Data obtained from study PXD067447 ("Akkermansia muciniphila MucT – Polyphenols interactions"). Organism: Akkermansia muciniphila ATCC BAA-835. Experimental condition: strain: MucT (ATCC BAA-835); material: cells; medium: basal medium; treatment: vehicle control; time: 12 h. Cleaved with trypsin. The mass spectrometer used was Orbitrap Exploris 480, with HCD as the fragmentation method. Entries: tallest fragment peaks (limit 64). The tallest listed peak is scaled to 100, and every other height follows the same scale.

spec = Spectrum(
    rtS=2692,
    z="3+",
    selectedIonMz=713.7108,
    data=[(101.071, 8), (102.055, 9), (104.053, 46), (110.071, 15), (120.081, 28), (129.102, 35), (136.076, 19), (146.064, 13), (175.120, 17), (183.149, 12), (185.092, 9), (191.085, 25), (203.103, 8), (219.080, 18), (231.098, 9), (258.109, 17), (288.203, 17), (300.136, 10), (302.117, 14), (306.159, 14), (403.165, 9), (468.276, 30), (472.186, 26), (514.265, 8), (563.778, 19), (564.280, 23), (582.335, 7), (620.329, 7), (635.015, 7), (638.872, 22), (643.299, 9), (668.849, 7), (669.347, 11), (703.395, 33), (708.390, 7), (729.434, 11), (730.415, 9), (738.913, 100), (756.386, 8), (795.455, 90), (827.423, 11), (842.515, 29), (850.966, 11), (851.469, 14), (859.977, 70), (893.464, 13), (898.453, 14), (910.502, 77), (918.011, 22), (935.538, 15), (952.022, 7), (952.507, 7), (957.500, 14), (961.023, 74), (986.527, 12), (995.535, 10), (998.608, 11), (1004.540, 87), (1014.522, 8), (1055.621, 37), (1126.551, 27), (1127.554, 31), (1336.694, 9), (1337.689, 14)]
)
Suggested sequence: MSTTELAELIDSKFRELR
Probability correct: 99%
Mods: none
Chemical formula: C92H155N25O31S
Calculated mass: 2138.1042 Da
Error: +3.0 ppm
Intensity explained: 61%
Cleavages seen: 12 of 17
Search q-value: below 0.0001
Organism: Akkermansia muciniphila
Observed mass: 2138.111 Da
Residues the ladder does not order: I10-D11, S12-E16
Peak identities:
ion	m/z
immonium E	102.055
immonium M	104.053
immonium F	120.081
y1	175.120
TT-H2O internal	185.092
a2	191.085
TT internal	203.103
b2	219.080
TE internal	231.098
y2	288.203
b3-H2O	302.117
b4-H2O	403.165
y7^2	468.276
y9^2	582.335
y10^2	638.872
y11^2	703.395
y12^2	738.913
y13^2	795.455
y14-H2O^2	850.966
y14-NH3^2	851.469
y14^2	859.977
y15^2	910.502
y7	935.538
y16-H2O^2	952.022
y16-NH3^2	952.507
y16^2	961.023
y17-H2O^2	995.535
y17^2	1004.540